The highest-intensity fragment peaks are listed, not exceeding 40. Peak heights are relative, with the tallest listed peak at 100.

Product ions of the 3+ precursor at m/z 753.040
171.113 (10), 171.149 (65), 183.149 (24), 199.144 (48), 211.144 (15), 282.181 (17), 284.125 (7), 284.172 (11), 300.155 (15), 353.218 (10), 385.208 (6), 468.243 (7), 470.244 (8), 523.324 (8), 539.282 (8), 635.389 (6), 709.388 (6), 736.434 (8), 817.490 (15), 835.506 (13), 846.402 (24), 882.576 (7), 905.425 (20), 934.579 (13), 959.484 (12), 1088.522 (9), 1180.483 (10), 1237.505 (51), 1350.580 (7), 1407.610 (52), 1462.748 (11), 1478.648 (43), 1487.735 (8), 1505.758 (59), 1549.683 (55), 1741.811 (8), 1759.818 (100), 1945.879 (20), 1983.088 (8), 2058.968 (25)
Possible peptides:
* VVIGEPIAAGLGC[Carbamidomethyl]DGTNYWHK	0.99
Mods: carbamidomethylation on C13; Molecular formula: C101H153N27O30S; Theoretical neutral mass: 2256.0997 Da; Share of listed intensity explained: 73%; Backbone bonds with an ion: 11 of 20; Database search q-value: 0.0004; Protein match: dihydropyrimidinase (NEMVEDRAFT_v1g161336, A7RPQ7); Residues: 267-287; Species: Nematostella vectensis; Measured neutral mass: 2256.098 Da
Peak annotations: int. IG = 171.113, a2 = 171.149, int. PI-CO = 183.149, b2 = 199.144, int. PI = 211.144, int. PIA = 282.181, int. GEP = 284.125, y2 = 284.172, int. IGE = 300.155, int. PIAA = 353.218, int. PIAAGL = 523.324, y7 = 905.425, y9 = 1180.483, y10 = 1237.505, y11 = 1350.580, y12 = 1407.610, y13 = 1478.648, y14 = 1549.683, y16-H2O = 1741.811, y16 = 1759.818, y18 = 1945.879, y19 = 2058.968

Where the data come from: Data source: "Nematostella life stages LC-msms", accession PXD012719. The biological material was derived from Nematostella vectensis. The peptides result from digestion with trypsin. Instrument of acquisition: Q Exactive. Processing: isotope clusters collapsed and converted to charge 1; other peaks left as measured.